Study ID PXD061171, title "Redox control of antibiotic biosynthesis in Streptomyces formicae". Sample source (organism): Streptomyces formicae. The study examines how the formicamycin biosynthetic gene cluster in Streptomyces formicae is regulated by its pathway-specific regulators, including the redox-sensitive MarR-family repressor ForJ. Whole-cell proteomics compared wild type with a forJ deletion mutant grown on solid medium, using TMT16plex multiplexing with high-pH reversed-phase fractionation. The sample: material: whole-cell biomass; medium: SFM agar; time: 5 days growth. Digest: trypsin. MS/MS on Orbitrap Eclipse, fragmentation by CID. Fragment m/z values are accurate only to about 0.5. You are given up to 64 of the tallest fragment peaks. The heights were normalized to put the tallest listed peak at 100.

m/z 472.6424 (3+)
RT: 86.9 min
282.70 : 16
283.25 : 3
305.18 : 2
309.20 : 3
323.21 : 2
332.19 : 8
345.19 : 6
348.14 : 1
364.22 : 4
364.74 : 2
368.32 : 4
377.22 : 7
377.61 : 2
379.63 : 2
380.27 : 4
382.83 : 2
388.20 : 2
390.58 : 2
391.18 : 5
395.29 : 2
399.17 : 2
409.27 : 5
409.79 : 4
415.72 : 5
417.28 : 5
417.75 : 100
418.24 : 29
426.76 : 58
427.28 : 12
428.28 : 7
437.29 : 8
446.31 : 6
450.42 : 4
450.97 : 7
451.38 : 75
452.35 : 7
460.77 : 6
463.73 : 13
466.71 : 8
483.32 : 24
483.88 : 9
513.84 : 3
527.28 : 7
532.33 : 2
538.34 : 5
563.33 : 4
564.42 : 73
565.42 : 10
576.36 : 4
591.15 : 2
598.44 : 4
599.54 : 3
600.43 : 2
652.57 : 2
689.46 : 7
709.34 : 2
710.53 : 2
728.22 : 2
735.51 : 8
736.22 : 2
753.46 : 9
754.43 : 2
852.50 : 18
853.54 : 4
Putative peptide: [TMTpro]-SFLTVIK[TMTpro]
Estimated probability: 0.98
Modifications: a TMTpro tag on the N-terminus and a TMTpro tag on K7; Precursor mass error: +0.6 ppm; Intensity explained: 65%; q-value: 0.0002; Protein: NAD-specific glutamate dehydrogenase, large form (KY5_3163c, A0A291Q8Z4); Residues whose order the peaks leave open: S1-T4
Fragment assignments: 451.38 = y_1, 564.42 = y_2, 282.70 = y_2²⁺, 753.46 = b_4, 377.22 = b_4²⁺, 852.50 = b_5, 426.76 = b_5²⁺, 483.32 = b_6²⁺, 735.51 = b_4-H2O, 417.75 = b_5-H2O²⁺, 364.22 = a_1, 466.71 = p-H2O³⁺, 452.35 = y_1 isotope, 565.42 = y_2 isotope, 754.43 = b_4 isotope, 853.54 = b_5 isotope